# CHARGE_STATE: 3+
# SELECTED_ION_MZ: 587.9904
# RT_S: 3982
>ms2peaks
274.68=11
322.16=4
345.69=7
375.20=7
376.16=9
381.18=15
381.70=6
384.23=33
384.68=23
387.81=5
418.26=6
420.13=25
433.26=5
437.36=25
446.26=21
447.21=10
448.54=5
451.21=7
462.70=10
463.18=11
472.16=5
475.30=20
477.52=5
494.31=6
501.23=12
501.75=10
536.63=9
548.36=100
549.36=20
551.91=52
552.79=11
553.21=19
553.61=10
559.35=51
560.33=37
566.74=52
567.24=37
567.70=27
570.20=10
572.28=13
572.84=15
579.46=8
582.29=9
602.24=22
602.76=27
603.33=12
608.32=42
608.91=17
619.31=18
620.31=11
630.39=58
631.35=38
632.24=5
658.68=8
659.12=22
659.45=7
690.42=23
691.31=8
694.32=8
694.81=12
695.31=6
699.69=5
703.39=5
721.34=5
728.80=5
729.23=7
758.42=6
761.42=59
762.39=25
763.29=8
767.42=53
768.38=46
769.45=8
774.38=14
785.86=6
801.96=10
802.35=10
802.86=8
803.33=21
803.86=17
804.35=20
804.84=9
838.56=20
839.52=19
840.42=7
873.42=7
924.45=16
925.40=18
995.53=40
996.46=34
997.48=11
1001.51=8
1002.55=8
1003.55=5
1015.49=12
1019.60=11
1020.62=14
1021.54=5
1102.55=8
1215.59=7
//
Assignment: (+304.21)-QGEAAYAHALASLR
Probability: 0.99
PTMs: a TMTpro tag on the N-terminus; Formula: C71[13C]7H125N21[15N]2O23; Error: -0.0 ppm; Cleavages seen: 10 of 13; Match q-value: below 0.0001; Protein match: 1-acyl-sn-glycerol-3-phosphate acyltransferase (KY5_0900, A0A291Q331); Residues: 94-107; Organism: Streptomyces formicae; Observed mass: 1760.949 Da
Fragment matches: 375.20 (y3) | 384.23 (y7²⁺) | 433.26 (b1) | 446.26 (y4) | 501.23 (y9²⁺) | 559.35 (y5) | 566.74 (b8²⁺) | 572.28 (y11²⁺) | 582.29 (precursor-H2O³⁺) | 602.76 (b9²⁺) | 619.31 (b3) | 630.39 (y6) | 659.12 (b10²⁺) | 690.42 (b4) | 691.31 (b4 iso1) | 694.32 (b11²⁺) | 761.42 (b5) | 762.39 (b5 iso1) | 767.42 (y7) | 838.56 (y8) | 924.45 (b6) | 995.53 (b7) | 1001.51 (y9)

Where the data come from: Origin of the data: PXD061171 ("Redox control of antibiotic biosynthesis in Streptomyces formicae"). Organism of origin: Streptomyces formicae. Sample details: material: whole-cell biomass; medium: SFM agar; time: 5 days growth. For digestion, trypsin was used. For these measurements the instrument was Orbitrap Eclipse and fragmentation was done by CID. Fragments were measured at unit resolution, so match them within 0.5 m/z.